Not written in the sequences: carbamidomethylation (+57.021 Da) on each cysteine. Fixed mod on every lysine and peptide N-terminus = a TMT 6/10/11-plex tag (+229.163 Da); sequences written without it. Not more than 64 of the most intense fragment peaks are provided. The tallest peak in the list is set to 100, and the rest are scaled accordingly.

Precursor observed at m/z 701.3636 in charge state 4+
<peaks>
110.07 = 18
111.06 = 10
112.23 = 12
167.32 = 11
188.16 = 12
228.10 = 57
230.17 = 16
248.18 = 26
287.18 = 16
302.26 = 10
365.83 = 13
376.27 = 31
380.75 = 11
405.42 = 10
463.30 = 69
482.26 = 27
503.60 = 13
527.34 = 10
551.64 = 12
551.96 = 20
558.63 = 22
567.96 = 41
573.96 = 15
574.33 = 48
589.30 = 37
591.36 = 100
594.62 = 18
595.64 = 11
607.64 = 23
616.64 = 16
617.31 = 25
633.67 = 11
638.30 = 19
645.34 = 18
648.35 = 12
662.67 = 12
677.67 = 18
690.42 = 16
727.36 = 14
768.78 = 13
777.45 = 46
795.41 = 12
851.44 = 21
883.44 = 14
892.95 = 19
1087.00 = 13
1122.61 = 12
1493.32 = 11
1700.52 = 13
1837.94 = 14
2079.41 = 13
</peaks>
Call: GRM(+15.99)SMKEVDEQM(+15.99)LSVQSK, leaning, 80%; or GRMSM(+15.99)KEVDEQM(+15.99)LSVQSK, doubtful, 5%; or GRM(+15.99)SM(+15.99)KEVDEQMLSVQSK, doubtful, 5%
Protein match: Tubulin beta-4A chain (Tubb4a, Q9D6F9); Location: 319-336; Measured neutral mass: 2801.425 Da
Interpreted peaks for the leading candidate: 230.17 (tag ion), 287.18 (y3-H2O++), 376.27 (y1+), 463.30 (y2+), 503.60 (b9+++), 574.33 (y3-NH3+), 589.30 (b11+++), 591.36 (y3+), 638.30 (b12+++), 690.42 (y4+), 777.45 (y5+), 883.44 (b11++)

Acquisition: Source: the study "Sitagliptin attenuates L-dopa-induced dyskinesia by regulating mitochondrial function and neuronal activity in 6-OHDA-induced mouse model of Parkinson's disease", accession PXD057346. In terms of species, the sample is from Mus musculus. Sample conditions: run type: fraction series; material: striatum; mixed conditions: vehicle + L-dopa and sitagliptin + L-dopa; fraction: fraction 07. Digestion of the proteins employed trypsin. Tandem mass spectra were obtained on Orbitrap Exploris 240 by means of HCD fragmentation.